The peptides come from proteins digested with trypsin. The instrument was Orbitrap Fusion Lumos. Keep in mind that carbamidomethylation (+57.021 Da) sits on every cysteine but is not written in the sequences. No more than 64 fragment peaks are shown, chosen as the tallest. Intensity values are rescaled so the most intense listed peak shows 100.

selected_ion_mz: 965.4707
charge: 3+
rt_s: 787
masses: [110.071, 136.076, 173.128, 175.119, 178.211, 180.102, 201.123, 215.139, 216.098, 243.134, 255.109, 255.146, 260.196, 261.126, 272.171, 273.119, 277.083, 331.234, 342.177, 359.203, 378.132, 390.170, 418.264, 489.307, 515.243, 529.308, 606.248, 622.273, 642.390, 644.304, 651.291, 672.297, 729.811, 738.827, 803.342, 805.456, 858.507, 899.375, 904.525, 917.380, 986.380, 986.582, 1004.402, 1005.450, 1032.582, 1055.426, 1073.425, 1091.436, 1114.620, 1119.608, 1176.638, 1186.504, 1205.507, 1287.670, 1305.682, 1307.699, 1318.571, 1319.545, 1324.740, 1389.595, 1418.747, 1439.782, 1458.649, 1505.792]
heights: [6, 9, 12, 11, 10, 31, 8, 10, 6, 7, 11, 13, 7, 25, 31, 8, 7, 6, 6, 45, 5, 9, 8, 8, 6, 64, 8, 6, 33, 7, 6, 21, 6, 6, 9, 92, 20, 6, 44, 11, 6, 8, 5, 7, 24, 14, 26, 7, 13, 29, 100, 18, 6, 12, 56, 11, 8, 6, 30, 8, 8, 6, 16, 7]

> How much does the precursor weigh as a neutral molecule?
By the relation M = (m/z − 1.00728) × 3, M is 2893.390 Da.

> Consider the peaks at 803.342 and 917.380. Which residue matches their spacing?
A residue mass of 114.043, that of asparagine (N), matches the observed gap of 114.038.

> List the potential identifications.
ELYEHMNSSLGGASLEGSQVYLGLSPR [high, 99%]

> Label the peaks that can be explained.
110.071: H immonium
136.076: Y immonium
173.128: internal-SL-CO
175.119: y1
201.123: internal-SL
215.139: a2
216.098: internal-SQ
243.134: b2
255.109: internal-GSQ-H2O
255.146: y2-NH3
272.171: y2
273.119: internal-GSQ
342.177: y3-NH3
359.203: y3
529.308: y5
622.273: b11-H2O(2+)
642.390: y6
644.304: a5
672.297: b5
729.811: b14-H2O(2+)
738.827: b14(2+)
803.342: b6
805.456: y7
899.375: b7-H2O
904.525: y8
917.380: b7
1004.402: b8
1032.582: y9
1073.425: b9-H2O
1091.436: b9
1119.608: y10
1176.638: y11
1186.504: b10-H2O
1287.670: y12-H2O
1305.682: y12
1318.571: b12
1389.595: b13
1418.747: y13
1505.792: y14

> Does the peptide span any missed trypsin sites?
It has none.

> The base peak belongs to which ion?
The peak at m/z 1176.638 is y11: the last 11 residues (GSQVYLGLSPR), charge 1+.

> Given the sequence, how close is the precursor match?
The expected m/z is 965.4712, making the error -0.5 ppm.